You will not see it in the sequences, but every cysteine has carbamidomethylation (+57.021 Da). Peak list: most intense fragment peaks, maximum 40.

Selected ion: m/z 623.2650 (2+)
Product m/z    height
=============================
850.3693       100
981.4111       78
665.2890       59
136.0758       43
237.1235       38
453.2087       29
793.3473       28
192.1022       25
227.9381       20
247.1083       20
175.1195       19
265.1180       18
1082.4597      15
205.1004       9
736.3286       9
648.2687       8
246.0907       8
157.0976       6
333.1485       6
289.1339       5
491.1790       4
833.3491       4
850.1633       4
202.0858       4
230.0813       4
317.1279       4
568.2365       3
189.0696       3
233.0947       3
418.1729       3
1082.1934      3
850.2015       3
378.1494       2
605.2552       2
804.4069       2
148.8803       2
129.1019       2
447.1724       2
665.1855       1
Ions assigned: imm Y (136.0758); y1 (175.1195); int. MG (189.0696); int. TM-CO (205.1004); int. TM (233.0947); a2 (237.1235); int. MGG (246.0907); b2-H2O (247.1083); b2 (265.1180); int. MGGA (317.1279); y5²⁺ (333.1485); b3-H2O (378.1494); y3 (453.2087); int. PDYD (491.1790); y4 (568.2365); y5-NH3 (648.2687); y5 (665.2890); y6 (736.3286); y7 (793.3473); y8-NH3 (833.3491); y8 (850.3693); y9 (981.4111); y10 (1082.4597)
Proposed peptide: YTMGGAPDYDR (99%)
Elemental formula: C53H76N14O19S
Precursor mass error: +1.8 ppm
Intensity explained: 85%
Protein match: Glutathione S-transferase (LOC101705794, G5BQX2)
Protein positions: 33-43
Species: Heterocephalus glaber
Neutral mass: 1244.515 Da
Order not fixed by the main ion series: Y9-D10

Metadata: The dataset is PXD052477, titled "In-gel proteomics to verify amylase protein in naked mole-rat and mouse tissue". Organisms in this study: Mus musculus and Heterocephalus glaber. Sample conditions: extract: in-gel tryptic digest. Enzymatic digestion was performed using trypsin. Fragmentation by HCD; spectra measured on Orbitrap Exploris 480.